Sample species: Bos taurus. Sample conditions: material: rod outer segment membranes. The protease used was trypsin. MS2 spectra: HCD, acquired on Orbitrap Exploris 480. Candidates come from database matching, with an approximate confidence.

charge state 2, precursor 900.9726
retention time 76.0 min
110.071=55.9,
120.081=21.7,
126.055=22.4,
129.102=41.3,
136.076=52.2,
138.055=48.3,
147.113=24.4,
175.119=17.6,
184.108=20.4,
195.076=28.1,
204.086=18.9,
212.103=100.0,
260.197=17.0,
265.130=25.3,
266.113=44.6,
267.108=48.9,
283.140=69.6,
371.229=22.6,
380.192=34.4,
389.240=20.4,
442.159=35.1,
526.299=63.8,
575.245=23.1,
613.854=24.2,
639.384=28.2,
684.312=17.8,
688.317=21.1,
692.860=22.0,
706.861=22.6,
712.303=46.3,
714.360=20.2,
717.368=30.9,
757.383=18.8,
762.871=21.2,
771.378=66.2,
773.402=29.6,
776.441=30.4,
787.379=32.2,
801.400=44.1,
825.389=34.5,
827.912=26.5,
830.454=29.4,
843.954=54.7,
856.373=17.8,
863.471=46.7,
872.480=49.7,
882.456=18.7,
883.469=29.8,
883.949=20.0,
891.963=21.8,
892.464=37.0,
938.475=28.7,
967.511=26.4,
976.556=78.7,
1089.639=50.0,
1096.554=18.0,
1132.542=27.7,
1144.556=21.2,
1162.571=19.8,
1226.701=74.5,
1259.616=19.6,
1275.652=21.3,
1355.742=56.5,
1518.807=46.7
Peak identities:
  147.113 y1 +K
  260.197 y2 +I
  389.240 y3 +E
  526.299 y4 +H
  639.384 y5 +L
  776.441 y6 +H
  863.471 y7 +S
  976.556 y8 +L
  1089.639 y9 +I
  1226.701 y10 +H
  613.854 y10^2
  1355.742 y11 +E
  1518.807 y12 +Y
  843.954 y14^2 +PA
  212.103 b2 +NP
  283.140 b3 +A
  575.245 b5 +YE
  712.303 b6 +H
  825.389 b7 +I
  938.475 b8 +L
  1162.571 b10 +SH
  1275.652 b11 +L
  706.861 b12^2 +H
  771.378 b13^2 +E
  827.912 b14^2 +I
  129.102 y1-18
  371.229 y3-18
  195.076 b2-17
  265.130 b3-18
  266.113 b3-17
  1144.556 b10-18
  762.871 b13-17^2
  184.108 a2
  684.312 a6
  891.963 precursor-18^2
  892.464 precursor-17^2
  267.108 internal EH
  380.192 internal EHI
  110.071 imm. H
  136.076 imm. Y
Best candidate: NPAYEHILSHLHEIK
Match confidence: 0.99
Modified residues: none
Molecular formula: C82H125N23O23
Theoretical neutral mass: 1799.9319 Da
Precursor mass error: -0.7 ppm
Bonds covered: 14 of 14
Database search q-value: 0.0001
Organism: Bos taurus
Measured neutral mass: 1799.931 Da
Order taken from the database: none